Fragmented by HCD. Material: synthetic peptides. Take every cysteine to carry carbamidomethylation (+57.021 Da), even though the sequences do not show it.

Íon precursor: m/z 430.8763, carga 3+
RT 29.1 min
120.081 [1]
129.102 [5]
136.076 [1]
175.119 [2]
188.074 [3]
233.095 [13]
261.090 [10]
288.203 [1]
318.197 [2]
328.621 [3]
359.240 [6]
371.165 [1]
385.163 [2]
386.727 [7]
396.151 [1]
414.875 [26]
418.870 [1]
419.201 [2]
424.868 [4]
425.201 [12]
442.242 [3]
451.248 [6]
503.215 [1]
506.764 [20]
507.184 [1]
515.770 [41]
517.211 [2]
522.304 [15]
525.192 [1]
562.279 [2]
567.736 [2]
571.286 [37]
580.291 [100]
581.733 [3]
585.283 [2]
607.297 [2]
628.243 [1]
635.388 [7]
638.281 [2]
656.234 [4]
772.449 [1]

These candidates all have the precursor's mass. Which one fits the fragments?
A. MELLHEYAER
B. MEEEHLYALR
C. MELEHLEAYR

Choose B, MEEEHLYALR. Match counts for b and y ions: 4 for A, 15 for B and 5 for C.

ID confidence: confident, 99%
Fragment assignments: 136.076 is imm Y, 175.119 is y_1, 233.095 is a_2, 261.090 is b_2, 288.203 is y_2, 318.197 is y_5^2, 328.621 is b_5^2, 359.240 is y_3, 385.163 is b_6^2, 386.727 is y_6^2, 396.151 is internal-EEH, 424.868 is p-H2O^3, 425.201 is p-NH3^3, 442.242 is y_7-H2O^2, 451.248 is y_7^2, 506.764 is y_8-H2O^2, 515.770 is y_8^2, 522.304 is y_4, 525.192 is internal-EEEH, 571.286 is y_9-H2O^2, 580.291 is y_9^2, 628.243 is a_5, 635.388 is y_5, 656.234 is b_5, 772.449 is y_6